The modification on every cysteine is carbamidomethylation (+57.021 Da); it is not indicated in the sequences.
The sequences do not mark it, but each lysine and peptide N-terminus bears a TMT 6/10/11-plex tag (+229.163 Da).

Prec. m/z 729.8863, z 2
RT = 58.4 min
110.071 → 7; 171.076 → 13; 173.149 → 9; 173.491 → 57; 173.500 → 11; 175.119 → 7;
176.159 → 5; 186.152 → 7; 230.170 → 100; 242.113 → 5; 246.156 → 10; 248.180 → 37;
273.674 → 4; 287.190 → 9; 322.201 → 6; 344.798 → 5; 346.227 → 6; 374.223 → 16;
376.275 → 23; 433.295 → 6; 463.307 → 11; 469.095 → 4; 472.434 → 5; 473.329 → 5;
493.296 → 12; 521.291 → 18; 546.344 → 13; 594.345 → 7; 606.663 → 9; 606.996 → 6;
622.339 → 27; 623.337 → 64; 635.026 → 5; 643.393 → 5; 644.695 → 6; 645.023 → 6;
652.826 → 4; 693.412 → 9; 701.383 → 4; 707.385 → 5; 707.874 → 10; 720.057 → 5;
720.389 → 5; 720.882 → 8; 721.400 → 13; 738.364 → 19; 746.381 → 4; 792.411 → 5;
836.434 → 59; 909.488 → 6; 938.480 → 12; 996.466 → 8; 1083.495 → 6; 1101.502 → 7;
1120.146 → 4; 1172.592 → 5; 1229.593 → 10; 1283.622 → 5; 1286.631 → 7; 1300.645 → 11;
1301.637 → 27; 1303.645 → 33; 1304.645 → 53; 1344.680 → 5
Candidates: {"GSFTVDCSK": 0.99}
Modified residues: only the fixed ones
Mass error: -0.7 ppm
Backbone bonds with an ion: 8 of 8
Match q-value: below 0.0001
Protein match: Filamin A, alpha (FLNA, A0A0B8RSX6)
Protein's organism: Sus scrofa
Precursor neutral mass: 1457.758 Da
Order taken from the database: none
Assignments: 376.275 (y1), 463.307 (y2), 623.337 (y3), 738.364 (y4), 938.480 (y6), 287.190 (b1), 374.223 (b2), 521.291 (b3), 622.339 (b4), 721.400 (b5), 836.434 (b6), 996.466 (b7), 1083.495 (b8), 346.227 (a2), 493.296 (a3), 594.345 (a4), 693.412 (a5), 720.882 (precursor-H2O^2+), 230.170 (cleaved tag)

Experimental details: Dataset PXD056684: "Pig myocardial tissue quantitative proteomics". Sample: Sus scrofa domesticus. Recorded for this sample: strain: Large White; material: myocardial tissue. The peptides come from proteins digested with trypsin. Fragmentation: HCD; instrument: Orbitrap Fusion.